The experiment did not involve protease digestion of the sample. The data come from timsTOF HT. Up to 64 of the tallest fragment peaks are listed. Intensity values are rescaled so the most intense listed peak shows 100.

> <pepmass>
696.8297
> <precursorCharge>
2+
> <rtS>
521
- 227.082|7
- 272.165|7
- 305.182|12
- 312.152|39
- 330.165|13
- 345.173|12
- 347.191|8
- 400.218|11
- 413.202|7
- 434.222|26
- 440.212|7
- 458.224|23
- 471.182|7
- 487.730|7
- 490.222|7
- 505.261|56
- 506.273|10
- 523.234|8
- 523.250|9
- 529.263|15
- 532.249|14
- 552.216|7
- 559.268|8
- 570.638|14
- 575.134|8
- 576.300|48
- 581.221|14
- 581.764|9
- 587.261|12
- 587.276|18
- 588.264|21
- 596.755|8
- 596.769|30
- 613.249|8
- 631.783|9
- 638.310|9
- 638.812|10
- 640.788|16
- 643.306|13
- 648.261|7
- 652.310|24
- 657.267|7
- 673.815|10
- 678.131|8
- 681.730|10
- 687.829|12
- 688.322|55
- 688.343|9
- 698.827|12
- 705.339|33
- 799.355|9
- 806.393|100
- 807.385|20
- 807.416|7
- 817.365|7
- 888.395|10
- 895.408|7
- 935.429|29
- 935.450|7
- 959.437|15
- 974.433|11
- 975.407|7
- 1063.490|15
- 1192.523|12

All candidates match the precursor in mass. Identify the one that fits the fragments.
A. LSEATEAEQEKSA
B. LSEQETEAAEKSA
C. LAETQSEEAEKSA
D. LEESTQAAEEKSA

LSEQETEAAEKSA, candidate B.

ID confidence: 0.99
Assignments:
y3+: 305.182
b3-H2O+: 312.152
b3+: 330.165
internal AAEK: 400.218
y4+: 434.222
b4-H2O+: 440.212
b4+: 458.224
y5+: 505.261
y10-H2O++: 523.250
y10++: 532.249
y6-NH3+: 559.268
y6+: 576.300
b5+: 587.261
y11-NH3++: 588.264
y11++: 596.769
y12-NH3++: 631.783
b12-H2O++: 643.306
b12++: 652.310
p-H2O++: 687.829
b6+: 688.322
y7+: 705.339
b7-H2O+: 799.355
y8+: 806.393
b7+: 817.365
b8+: 888.395
y9+: 935.429
b9+: 959.437
y10+: 1063.490
y11+: 1192.523